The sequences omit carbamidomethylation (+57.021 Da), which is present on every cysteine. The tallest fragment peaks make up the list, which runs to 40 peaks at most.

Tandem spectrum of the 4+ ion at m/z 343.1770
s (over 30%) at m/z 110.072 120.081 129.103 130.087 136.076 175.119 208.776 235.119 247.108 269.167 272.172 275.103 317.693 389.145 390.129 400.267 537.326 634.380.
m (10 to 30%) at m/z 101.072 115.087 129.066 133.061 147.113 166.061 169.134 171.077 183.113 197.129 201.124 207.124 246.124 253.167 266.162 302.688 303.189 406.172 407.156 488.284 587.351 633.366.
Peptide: QYDITDPHKPR, 0.99
PTMs: none
Elemental formula: C60H92N18O19
Theoretical neutral mass: 1368.6786 Da
Error: +0.2 ppm
Share of listed intensity explained: 57%
Cleavages seen: 6 of 10
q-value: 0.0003
Neutral mass: 1368.679 Da
Residues whose order the peaks leave open: Q1-D3, I4-D6
Marked peaks: y1 175.119, y2 272.172, y3 400.267, y4 537.326, y4^2 269.167, y5 634.380, y5^2 317.693, b3 407.156, b2-NH3 275.103, b3-H2O 389.145, b3-NH3 390.129, a1 101.072, int. PH-CO 207.124, int. PH 235.119, int. HK 266.162, Imm-H 110.072, Imm-Y 136.076

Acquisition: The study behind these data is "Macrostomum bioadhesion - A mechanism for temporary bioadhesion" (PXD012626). The sample derives from Macrostomum lignano. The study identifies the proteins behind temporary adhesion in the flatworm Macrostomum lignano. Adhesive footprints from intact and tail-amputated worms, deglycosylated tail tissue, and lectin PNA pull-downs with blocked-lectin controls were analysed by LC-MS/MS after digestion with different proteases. Sample conditions: strain: DV1; material: tail tissue; extract: deglycosylated. Digested with trypsin. Spectra were recorded on Q Exactive using HCD fragmentation.